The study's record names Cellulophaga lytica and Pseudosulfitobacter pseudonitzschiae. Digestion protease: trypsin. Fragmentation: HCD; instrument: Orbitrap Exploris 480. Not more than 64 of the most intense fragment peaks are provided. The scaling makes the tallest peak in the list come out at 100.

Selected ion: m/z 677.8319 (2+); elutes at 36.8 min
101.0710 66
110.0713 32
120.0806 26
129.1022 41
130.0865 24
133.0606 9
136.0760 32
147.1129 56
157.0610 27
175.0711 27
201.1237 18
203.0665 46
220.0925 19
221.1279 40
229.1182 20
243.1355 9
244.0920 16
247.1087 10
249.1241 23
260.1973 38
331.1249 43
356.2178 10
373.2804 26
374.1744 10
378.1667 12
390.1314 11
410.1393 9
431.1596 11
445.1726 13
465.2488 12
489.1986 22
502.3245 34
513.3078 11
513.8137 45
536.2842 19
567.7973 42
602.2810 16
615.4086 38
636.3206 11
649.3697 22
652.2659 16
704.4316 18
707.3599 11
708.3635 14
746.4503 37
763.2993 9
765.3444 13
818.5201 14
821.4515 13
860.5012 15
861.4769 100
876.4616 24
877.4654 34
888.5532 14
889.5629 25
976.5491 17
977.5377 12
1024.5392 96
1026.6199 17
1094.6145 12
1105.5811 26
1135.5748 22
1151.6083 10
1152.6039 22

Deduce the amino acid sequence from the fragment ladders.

The neutral mass is 1353.649 Da for the 2+ precursor at m/z 677.8319.

Take water plus a proton (19.018) as the start and read the y series from the C-terminus:
y1 147.1129: +128.0951 = K
y2 260.1973: +113.0844 = L/I
y3 373.2804: +113.0831 = L/I
y4 502.3245: +129.0441 = E
y5 615.4086: +113.0841 = L/I
y6 746.4503: +131.0417 = M
y7 861.4769: +115.0266 = D
y8 1024.5392: +163.0623 = Y
y9 1152.6039: +128.0647 = Q
From: last y ion; to: whole peptide (MH+); difference: 202.05 = a gap that fits D + S (order open)

b series, N-terminal residue first, counted from a proton (1.007):
b2 203.0665: +202.0592 = a gap that fits A + M, or C + V, or D + S (order open)
b3 331.1249: +128.0584 = Q

Combined: [202.0592]QYDMLELLK. These steps give only the mass of each gap. Leu and Ile weigh the same, so both are written L.

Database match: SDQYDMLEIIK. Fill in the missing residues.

202.0592 Da is SD, whose residues add up to 202.059.
Peptide mass: 1353.649 Da (calculated).

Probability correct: 0.99
Annotation: 101.0710 = imm Q, 129.1022 = y1-H2O, 130.0865 = y1-NH3, 136.0760 = imm Y, 147.1129 = y1, 175.0711 = a2, 203.0665 = b2, 243.1355 = int. LE, 244.0920 = int. DQ, 260.1973 = y2, 331.1249 = b3, 356.2178 = int. LEI, 373.2804 = y3, 374.1744 = int. MLE, 410.1393 = int. YDM, 489.1986 = int. DMLE, 502.3245 = y4, 567.7973 = y9-H2O^2+, 615.4086 = y5, 746.4503 = y6, 861.4769 = y7, 1024.5392 = y8, 1135.5748 = y9-NH3, 1152.6039 = y9